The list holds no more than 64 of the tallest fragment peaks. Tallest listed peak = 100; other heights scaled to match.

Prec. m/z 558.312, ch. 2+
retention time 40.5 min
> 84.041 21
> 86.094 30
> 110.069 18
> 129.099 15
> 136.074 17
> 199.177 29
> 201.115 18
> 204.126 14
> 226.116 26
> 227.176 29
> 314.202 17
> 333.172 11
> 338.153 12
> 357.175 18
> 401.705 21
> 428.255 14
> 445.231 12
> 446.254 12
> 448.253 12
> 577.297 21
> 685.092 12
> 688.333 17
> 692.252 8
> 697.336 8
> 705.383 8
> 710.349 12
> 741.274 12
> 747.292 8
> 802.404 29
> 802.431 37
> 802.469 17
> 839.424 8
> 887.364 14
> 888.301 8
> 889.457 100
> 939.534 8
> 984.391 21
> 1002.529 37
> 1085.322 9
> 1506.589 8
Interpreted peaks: 86.09 is imm L/I; 129.10 is y_1-H2O; 199.18 is a_2; 226.12 is int PQ; 227.18 is b_2; 314.20 is b_3; 333.17 is y_3; 401.71 is y_7++; 428.26 is y_4-H2O; 445.23 is y_8++; 446.25 is y_4; 577.30 is y_5; 688.33 is y_6-NH3; 802.40 is y_7; 889.46 is y_8; 1002.53 is y_9
Top candidate: ILSPQMIGEK 0.99
Chemical formula: C49H86N12O15S
Matched intensity: 56%
Bond coverage: 6 of 9
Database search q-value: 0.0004
Taxon: Helicobacter pylori
Observed mass: 1114.609 Da
Residues whose order the peaks leave open: P4-Q5, G8-K10

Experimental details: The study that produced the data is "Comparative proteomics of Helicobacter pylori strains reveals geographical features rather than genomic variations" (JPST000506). Digestion protease: trypsin.